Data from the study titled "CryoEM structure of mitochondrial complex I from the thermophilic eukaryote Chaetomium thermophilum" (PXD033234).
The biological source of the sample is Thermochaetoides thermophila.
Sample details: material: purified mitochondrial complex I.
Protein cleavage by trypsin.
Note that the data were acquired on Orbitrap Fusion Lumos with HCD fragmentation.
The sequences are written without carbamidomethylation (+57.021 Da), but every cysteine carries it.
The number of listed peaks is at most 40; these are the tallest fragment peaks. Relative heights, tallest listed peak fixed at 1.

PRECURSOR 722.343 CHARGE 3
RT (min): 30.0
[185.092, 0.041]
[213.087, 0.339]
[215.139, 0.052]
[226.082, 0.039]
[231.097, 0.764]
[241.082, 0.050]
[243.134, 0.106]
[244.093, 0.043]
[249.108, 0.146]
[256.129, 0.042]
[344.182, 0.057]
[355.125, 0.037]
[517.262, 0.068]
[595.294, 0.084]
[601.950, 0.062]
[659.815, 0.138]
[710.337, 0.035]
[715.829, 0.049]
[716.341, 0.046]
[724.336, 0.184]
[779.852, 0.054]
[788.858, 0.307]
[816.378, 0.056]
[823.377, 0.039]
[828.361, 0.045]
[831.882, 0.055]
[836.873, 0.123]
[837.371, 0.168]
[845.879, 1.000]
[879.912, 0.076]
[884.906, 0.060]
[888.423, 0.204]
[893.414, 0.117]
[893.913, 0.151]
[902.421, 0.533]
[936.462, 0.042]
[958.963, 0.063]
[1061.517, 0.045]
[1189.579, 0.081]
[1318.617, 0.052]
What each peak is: y2 (249.108) | b5 (517.262) | b10 (1061.517) | b11 (1189.579) | b11²⁺ (595.294) | b12 (1318.617) | b12²⁺ (659.815) | b13²⁺ (724.336) | b14²⁺ (788.858) | b15²⁺ (845.879) | b16²⁺ (902.421) | b17²⁺ (958.963) | y2-H2O (231.097) | y3-H2O (344.182) | y14-NH3²⁺ (816.378) | b3-H2O (256.129) | b13-NH3²⁺ (715.829) | b14-H2O²⁺ (779.852) | b15-H2O²⁺ (836.873) | b15-NH3²⁺ (837.371) | b16-H2O²⁺ (893.414) | b16-NH3²⁺ (893.913) | precursor-H2O³⁺ (716.341) | int IE-CO (215.139) | int EN-H2O (226.082) | int IE (243.134) | int EN (244.093)
Match: ATTKDTRDTAQEEENLIET
Confidence in the match: near certain
Modifications: none
Theoretical neutral mass: 2164.0131 Da
Source protein: Vacuolar proton pump subunit B (CTHT_0005300, G0RY39)
Residues the ladder does not order: A1-D5, T6-A10, E18-T19